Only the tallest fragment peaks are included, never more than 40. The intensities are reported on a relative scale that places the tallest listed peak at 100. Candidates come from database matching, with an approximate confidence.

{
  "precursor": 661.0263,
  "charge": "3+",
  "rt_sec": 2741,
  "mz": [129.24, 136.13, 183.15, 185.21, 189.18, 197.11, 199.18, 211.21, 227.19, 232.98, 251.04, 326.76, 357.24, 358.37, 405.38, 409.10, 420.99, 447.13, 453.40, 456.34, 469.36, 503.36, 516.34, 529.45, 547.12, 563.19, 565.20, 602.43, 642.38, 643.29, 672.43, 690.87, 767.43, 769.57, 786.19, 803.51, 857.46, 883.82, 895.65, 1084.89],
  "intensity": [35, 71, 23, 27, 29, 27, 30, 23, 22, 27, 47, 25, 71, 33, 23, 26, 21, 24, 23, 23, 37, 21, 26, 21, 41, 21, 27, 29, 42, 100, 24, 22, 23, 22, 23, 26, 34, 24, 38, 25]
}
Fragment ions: 357.24 y3 +PIK, 456.34 y4 +V, 642.38 y6 +GE, 857.46 y8 +NT, 672.43 y12²⁺, 189.18 b2 +ST, 409.10 b4 +YG, 563.19 b11²⁺, 767.43 b8-H2O, 136.13 Imm-Y
Leading candidate: STYGTGAFILLNTGEVPIK, probability 90%
Modified residues: none; Calculated mass: 1980.0568 Da; Share of listed intensity explained: 29%; Neutral mass: 1980.057 Da; Residues whose order the peaks leave open: S1-T2, Y3-G4, T5-A7, F8-L11, N12-T13, G14-E15, P17-K19

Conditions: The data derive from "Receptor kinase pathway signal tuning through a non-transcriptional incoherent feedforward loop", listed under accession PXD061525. Species of origin: Arabidopsis thaliana. Proteins were proteolysed with trypsin. Run on Orbitrap Fusion. The fragment scans are low resolution (about ±0.5 m/z).